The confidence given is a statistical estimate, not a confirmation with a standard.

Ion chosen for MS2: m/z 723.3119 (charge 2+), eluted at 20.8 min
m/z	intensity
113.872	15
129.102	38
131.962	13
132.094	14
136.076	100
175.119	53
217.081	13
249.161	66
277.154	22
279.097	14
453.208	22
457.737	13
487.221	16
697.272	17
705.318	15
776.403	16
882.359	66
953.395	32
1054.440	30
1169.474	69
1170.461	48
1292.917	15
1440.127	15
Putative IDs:
1) LYDTAGQEDYDR 0.99
PTMs: none
Formula: C61H88N16O25
Theoretical neutral mass: 1444.6107 Da
Precursor neutral mass: 1444.609 Da
Cleavage: one end was not made by the enzyme
Stretches of unproven order: L1-Y2, G6-Q7, E8-D9, Y10-D11
Assigned peaks:
175.119 → y1
453.208 → y3
697.272 → y5
882.359 → y7
953.395 → y8
1054.440 → y9
1169.474 → y10
277.154 → b2
249.161 → a2
217.081 → internal-DT
279.097 → internal-YD
136.076 → imm Y

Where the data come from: The material is from Homo sapiens. Conditions of this sample: strain: HCT116 (prey membrane proteins); material: streptavidin pull-down eluate; genotype: radD deletion F. nucleatum bait; treatment: bait: biotinylated F. nucleatum membrane proteins. The sample was digested using trypsin. The spectra come from Q Exactive HF, and fragmentation was by HCD.